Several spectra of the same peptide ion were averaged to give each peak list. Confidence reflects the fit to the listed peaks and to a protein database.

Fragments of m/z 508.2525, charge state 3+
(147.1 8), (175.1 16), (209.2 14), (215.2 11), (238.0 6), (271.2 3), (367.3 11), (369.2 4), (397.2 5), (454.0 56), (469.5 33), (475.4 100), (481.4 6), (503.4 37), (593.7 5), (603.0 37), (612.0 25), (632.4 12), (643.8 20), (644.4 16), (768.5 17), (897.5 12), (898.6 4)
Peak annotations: 175.1: y1 +R | 503.4: y4 +TNI | 768.5: y6 +HQ | 897.5: y7 +E | 643.8: y10^2 +ELM[Oxidation] | 475.4: y11^3 +H | 271.2: y2-NH3 | 469.5: y11-H2O^3 | 209.2: a2 | 898.6: y7 M+1
Putative peptide: VHELM[Oxidation]EHQTNIR (prob. 90%)
PTMs: oxidation on M5
Theoretical neutral mass: 1521.7358 Da
Intensity explained: 56%
Residues whose order the peaks leave open: E3-M5, H7-Q8, T9-I11

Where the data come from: Taxonomy: Zea mays. Ion dissociation was performed by HCD. MS2 resolution: low (0.5 m/z tolerance).